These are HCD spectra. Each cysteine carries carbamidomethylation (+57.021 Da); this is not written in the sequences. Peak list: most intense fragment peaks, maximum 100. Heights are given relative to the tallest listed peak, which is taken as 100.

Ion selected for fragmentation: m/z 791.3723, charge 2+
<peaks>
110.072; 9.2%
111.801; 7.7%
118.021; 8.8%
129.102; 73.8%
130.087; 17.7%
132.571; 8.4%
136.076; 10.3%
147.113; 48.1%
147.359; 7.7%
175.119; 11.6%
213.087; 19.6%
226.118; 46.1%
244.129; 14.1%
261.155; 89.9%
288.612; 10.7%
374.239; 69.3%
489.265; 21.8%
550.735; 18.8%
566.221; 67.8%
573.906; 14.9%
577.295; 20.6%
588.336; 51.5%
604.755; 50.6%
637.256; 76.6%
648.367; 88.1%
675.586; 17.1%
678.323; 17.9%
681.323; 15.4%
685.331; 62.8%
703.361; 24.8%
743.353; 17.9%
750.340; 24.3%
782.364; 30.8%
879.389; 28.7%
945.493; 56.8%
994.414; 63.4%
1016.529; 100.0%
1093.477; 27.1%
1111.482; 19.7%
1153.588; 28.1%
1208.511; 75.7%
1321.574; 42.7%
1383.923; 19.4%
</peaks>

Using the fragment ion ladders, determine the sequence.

Precursor m/z 791.3723, charge 2+, neutral mass 1580.730 Da.

Beginning at water plus a proton (19.018), read the y ions from the C-terminus:
y1 147.113: +128.095 = K
y2 261.155: +114.042 = N
y3 374.239: +113.084 = L/I
y4 489.265: +115.026 = D
y5 588.336: +99.071 = V
y6 703.361: +115.025 = D
y8 945.493: +242.132 = a gap that may be E + L/I, or K + N (this step gives no order)
y9 1016.529: +71.036 = A
y10 1153.588: +137.059 = H
From the final y ion to the full peptide (MH+): 428.15 = a stretch of undetermined residues

b series, read from the N-terminus, beginning at a proton (1.007):
b2 213.087: +212.080 = a gap that may be D + P (this step gives no order)
b? 566.221: +353.134 = a stretch of undetermined residues
b? 637.256: +71.035 = A
b? 750.340: +113.084 = L/I
b? 879.389: +129.049 = E
b? 994.414: +115.025 = D
b? 1093.477: +99.063 = V
b? 1208.511: +115.034 = D
Gap between the last b ion and the whole peptide (MH+, less water): 355.22 = a stretch of undetermined residues

Across the two ladders, b 213.087 to the complement of y 1153.588: 216.07 = a gap that may be D + T, or E + S (this step gives no order)

That gives (212.080 Da)(216.07 Da)HALEDVDLNK; these steps do not settle the rest. Leu and Ile weigh the same, so both are written L.

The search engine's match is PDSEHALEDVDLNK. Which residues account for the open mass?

PD accounts for the 212.080 gap (calc. 212.080).
SE accounts for the 216.07 gap (calc. 216.075).
The whole peptide comes to 1580.732 Da, against 1580.730 measured.

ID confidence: firm
Fragment ions: 110.072 = H immonium | 129.102 = y1-H2O | 130.087 = y1-NH3 | 147.113 = y1 | 213.087 = b2 | 244.129 = y2-NH3 | 261.155 = y2 | 374.239 = y3 | 489.265 = y4 | 566.221 = b5 | 577.295 = y10^2 | 588.336 = y5 | 604.755 = b11^2 | 637.256 = b6 | 685.331 = y12^2 | 703.361 = y6 | 750.340 = b7 | 782.364 = parent-H2O^2 | 879.389 = b8 | 945.493 = y8 | 994.414 = b9 | 1016.529 = y9 | 1093.477 = b10 | 1153.588 = y10 | 1208.511 = b11 | 1321.574 = b12